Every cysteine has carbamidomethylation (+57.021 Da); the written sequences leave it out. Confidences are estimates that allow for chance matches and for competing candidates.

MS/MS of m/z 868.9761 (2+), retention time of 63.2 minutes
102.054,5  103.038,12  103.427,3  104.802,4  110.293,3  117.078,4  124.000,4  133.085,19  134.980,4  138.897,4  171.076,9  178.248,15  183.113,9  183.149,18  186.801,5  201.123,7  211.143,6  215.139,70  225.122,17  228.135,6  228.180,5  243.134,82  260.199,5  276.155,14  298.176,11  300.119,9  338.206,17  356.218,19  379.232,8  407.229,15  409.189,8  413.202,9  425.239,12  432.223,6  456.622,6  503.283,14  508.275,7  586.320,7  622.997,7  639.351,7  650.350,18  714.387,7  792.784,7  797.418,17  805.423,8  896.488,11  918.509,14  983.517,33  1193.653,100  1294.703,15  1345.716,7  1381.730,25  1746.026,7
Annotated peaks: none made
Putative peptide: not identified
Precursor neutral mass: 1735.938 Da

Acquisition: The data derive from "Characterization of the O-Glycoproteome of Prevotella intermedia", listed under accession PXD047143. Sample: Prevotella intermedia ATCC 25611 = DSM 20706. Recorded for this sample: strain: ATCC 25611. The sample was digested using trypsin. Acquired on Orbitrap Fusion Lumos.